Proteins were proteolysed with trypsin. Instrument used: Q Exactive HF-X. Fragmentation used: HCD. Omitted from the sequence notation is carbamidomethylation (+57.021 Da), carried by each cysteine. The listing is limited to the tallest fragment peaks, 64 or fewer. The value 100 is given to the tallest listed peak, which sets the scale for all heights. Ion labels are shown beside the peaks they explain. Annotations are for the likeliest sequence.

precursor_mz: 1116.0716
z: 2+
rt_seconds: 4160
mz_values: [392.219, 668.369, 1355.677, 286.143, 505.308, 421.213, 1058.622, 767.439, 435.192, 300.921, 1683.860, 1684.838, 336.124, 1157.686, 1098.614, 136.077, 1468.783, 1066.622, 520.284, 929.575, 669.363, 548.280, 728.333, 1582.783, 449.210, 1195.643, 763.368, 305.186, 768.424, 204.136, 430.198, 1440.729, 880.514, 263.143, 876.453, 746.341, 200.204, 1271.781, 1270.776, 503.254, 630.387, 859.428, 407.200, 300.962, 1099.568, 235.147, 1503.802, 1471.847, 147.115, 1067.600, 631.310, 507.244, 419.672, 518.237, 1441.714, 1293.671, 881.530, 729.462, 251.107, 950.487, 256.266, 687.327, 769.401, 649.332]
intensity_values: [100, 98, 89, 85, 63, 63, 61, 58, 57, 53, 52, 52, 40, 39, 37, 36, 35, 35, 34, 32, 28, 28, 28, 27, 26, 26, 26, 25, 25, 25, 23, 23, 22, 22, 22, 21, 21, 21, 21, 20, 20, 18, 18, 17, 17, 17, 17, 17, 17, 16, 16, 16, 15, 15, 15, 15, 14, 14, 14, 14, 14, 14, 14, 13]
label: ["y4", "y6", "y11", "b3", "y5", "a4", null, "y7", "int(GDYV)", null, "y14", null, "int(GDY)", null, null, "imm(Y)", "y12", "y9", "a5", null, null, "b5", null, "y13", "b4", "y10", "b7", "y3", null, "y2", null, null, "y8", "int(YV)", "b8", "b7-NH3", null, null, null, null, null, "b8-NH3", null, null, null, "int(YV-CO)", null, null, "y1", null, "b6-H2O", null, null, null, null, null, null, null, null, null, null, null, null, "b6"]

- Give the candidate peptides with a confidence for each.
  #1 IGDYVTNICEWIVYLSTGK (0.99)

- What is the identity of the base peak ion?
  At m/z 392.219: y4, corresponding to the last 4 residues (STGK), charge 1+.